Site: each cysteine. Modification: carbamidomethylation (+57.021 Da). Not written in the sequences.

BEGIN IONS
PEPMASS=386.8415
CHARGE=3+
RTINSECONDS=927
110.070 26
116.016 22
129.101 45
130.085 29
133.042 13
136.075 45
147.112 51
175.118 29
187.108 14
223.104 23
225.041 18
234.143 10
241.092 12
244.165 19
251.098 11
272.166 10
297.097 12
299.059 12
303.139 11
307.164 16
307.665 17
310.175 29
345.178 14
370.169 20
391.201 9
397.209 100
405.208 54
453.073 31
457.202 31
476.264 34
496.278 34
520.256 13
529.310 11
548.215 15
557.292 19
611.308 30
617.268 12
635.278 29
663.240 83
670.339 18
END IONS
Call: KDGSCDVSYK (prob. 99%)
Calculated mass: 1157.5023 Da
Explained intensity: 49%
Bonds covered: 5 of 9
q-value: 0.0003
Fragment annotation: y1 (147.112), y2 (310.175), y3 (397.209), y4 (496.278), y5 (611.308), b5 (548.215), b6 (663.240), y1-18 (129.101), y1-17 (130.085), b4-18 (370.169), int(VS) (187.108), immonium C(cam) (133.042), immonium Y (136.075)

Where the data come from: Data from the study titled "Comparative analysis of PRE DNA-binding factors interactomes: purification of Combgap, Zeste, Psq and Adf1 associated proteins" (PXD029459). Organism: Drosophila melanogaster. Sample details: strain: S2 cells; material: nuclear extract; extract: immunoprecipitation eluate. Protease: trypsin. Recorded on Orbitrap Fusion Lumos.